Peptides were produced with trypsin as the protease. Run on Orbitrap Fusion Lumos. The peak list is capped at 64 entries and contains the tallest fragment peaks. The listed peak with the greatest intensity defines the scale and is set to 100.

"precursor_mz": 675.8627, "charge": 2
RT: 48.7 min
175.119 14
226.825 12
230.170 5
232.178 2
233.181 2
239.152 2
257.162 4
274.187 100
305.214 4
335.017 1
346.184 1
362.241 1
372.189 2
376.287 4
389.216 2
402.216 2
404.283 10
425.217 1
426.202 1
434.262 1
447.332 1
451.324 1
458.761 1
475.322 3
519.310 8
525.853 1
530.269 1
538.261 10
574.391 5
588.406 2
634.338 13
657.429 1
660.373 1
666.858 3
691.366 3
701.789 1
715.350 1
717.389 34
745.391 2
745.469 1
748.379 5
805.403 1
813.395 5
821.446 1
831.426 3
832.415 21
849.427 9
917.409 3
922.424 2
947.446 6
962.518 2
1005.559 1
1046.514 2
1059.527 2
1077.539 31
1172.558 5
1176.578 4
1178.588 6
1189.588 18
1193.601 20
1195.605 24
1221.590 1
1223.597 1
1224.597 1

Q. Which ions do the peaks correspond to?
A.
* 175.119 = y1 +R
* 274.187 = y2 +V
* 389.216 = y3 +D
* 660.373 = y6 +GTL
* 717.389 = y7 +G
* 832.415 = y8 +D
* 947.446 = y9 +D
* 404.283 = b1 +[+304.2071]-V
* 519.310 = b2 +D
* 634.338 = b3 +D
* 748.379 = b5 +GG
* 849.427 = b6 +T
* 962.518 = b7 +L
* 1077.539 = b8 +D
* 257.162 = y2-NH3
* 372.189 = y3-NH3
* 1059.527 = b8-H2O
* 376.287 = a1
* 666.858 = parent-H2O 2+
* 305.214 = whole tag

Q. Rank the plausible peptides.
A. [+304.2071]-VDDGGTLDVR
Conf.: almost certain

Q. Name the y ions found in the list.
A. y1, y2, y3, y6, y7, y8 and y9.

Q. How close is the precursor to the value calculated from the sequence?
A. Theoretical m/z = 675.8629, thus error = -0.2 ppm.

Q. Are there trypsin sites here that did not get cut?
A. Zero missed sites.

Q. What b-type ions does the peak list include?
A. b1, b2, b3, b5, b6, b7 and b8.